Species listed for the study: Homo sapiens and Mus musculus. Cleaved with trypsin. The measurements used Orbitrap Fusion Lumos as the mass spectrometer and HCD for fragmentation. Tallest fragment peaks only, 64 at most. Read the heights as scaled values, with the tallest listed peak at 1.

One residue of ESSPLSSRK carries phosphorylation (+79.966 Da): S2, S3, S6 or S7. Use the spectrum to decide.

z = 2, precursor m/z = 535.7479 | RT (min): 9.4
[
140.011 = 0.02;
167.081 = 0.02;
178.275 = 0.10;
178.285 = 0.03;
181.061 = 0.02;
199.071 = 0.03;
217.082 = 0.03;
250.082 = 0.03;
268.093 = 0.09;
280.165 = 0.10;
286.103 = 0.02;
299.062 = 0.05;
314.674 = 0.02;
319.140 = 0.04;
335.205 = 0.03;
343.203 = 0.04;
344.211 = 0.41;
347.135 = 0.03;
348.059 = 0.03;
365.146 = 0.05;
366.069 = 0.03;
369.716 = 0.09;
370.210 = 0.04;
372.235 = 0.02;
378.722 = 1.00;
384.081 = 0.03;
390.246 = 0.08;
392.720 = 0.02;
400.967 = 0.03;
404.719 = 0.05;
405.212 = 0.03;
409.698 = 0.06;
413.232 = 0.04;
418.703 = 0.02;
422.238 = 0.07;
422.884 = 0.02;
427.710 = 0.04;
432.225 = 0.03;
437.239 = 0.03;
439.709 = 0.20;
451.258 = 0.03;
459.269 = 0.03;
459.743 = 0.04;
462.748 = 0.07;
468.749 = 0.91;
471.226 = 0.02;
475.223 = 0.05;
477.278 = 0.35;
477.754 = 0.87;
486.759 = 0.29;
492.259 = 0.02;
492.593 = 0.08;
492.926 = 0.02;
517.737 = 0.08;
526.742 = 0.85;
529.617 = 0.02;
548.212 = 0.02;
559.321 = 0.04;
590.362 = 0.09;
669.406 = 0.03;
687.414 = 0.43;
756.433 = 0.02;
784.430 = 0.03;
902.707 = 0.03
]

The ion evidence from b2 at 217.082 and y7++ at 427.710 matches a modified S3 and not a modification on S2. Looking at y6++ at 344.211, y4 at 477.278 and y6 at 687.414, the match is with S3, not with S6. Evidence: y6++ at 344.211, y4 at 477.278 and y6 at 687.414. Fits S3. Does not fit S7. Position of the modification: S3. Written out: ESS[Phospho]PLSSRK.

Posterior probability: 0.99
Peak labels: 378.722 y7-H3PO4++ | 526.742 p-H2O++ | 687.414 y6 | 344.211 y6++ | 477.278 y4 | 486.759 p-H3PO4++ | 590.362 y5 | 390.246 y3 | 422.238 y8-H3PO4++ | 427.710 y7++ | 366.069 b3-H2O | 384.081 b3 | 335.205 y6-H2O++ | 217.082 b2 | 199.071 b2-H2O | 459.269 y4-H2O | 669.406 y6-H2O | 756.433 y7-H3PO4 | 418.703 y7-H2O++ | 286.103 b3-H3PO4 | 372.235 y3-H2O | 471.226 y8++